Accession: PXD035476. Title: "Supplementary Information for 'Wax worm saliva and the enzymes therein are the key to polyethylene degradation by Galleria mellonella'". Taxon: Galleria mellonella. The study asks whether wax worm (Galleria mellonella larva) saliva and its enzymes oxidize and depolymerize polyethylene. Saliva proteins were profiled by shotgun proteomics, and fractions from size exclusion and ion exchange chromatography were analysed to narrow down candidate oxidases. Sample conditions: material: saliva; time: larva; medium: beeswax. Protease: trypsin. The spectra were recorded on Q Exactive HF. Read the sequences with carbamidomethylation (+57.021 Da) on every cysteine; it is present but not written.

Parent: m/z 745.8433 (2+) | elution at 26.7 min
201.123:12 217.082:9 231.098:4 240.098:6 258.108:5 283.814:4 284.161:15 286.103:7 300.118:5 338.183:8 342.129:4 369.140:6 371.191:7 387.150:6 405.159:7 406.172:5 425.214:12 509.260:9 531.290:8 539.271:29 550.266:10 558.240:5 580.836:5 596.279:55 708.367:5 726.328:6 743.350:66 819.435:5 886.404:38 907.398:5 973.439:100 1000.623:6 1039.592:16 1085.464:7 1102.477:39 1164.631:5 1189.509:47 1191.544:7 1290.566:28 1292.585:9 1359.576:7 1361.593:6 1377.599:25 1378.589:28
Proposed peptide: ISTSESE(+14.02)FGNSYR
Match confidence: probable, 90%
Mods: methylation on E7; Formula: C63H95N17O25; Calculated mass: 1489.6685 Da; Stretches of unproven order: G9-N10, Y12-R13
Annotation: 201.123 [b2] | 217.082 [int(SE)] | 231.098 [int(SE(+14.02))] | 284.161 [b3-H2O] | 338.183 [y2] | 371.191 [b4-H2O] | 405.159 [int(STSE)] | 406.172 [int(FGNS)] | 425.214 [y3] | 596.279 [y5] | 726.328 [y6-NH3] | 743.350 [y6] | 886.404 [y7] | 973.439 [y8] | 1085.464 [y9-NH3] | 1102.477 [y9] | 1189.509 [y10] | 1290.566 [y11] | 1359.576 [y12-H2O] | 1377.599 [y12]